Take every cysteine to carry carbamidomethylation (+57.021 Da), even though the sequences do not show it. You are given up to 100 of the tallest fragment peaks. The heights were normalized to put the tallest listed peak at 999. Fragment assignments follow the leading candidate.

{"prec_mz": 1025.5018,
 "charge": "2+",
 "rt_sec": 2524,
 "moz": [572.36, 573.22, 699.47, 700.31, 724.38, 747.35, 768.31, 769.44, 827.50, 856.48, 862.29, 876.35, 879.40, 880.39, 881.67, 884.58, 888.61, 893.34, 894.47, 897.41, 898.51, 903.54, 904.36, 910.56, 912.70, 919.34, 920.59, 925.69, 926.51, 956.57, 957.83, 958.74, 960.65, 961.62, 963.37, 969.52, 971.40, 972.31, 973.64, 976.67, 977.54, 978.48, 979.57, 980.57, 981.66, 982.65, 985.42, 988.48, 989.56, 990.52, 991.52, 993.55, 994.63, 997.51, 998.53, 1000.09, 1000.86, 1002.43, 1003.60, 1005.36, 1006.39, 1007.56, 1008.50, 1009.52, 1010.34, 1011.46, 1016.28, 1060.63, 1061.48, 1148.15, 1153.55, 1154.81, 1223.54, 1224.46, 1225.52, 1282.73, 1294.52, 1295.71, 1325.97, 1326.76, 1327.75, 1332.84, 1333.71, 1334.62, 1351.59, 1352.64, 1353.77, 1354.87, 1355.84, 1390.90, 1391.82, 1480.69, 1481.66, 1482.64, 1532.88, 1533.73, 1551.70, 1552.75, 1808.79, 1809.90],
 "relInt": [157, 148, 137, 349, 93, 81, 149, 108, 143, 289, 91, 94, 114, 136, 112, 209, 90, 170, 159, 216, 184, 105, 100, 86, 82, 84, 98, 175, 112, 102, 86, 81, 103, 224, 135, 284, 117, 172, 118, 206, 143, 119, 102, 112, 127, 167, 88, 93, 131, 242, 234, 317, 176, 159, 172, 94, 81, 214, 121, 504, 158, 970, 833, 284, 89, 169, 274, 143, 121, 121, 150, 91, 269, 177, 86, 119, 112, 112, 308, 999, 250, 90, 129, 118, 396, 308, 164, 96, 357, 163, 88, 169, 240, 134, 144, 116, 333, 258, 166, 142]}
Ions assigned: 699.47 b7 | 768.31 y6 | 827.50 b9 | 879.40 y7-H2O | 880.39 y7-NH3 | 897.41 y7 | 990.52 b10 | 1153.55 b11 | 1223.54 y9 | 1224.46 y9 isotope | 1294.52 y10 | 1295.71 y10 isotope | 1351.59 y11 | 1352.64 y11 isotope | 1480.69 y12 | 1481.66 b14 | 1482.64 b14 isotope | 1551.70 y13 | 1552.75 y13 isotope | 1808.79 y16 | 1809.90 y16 isotope
Proposed peptide: IKGTVAEGAYYEAQQMYK (prob. 0.99)
Modified residues: none
Molecular formula: C92H140N22O29S
Calculated mass: 2048.9877 Da
Error: +0.6 ppm
From protein: Golgi to ER traffic protein 4 (CHLRE_06g282950v5, A0A2K3DPV5)
Residues: 12-29
Species: Chlamydomonas reinhardtii
Observed mass: 2048.989 Da

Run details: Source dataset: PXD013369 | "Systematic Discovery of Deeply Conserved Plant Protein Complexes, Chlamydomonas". The sample material stems from Chlamydomonas reinhardtii. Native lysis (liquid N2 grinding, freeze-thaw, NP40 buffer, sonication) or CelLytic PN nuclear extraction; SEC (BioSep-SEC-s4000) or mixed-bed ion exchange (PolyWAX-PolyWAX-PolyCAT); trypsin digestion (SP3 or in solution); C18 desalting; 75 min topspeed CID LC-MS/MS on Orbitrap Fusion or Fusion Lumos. Experimental condition: run type: fraction series; material: whole cells; fraction: 50. The peptides result from digestion with trypsin. Acquired with CID fragmentation. Fragments were measured at unit resolution, so match them within 0.5 m/z.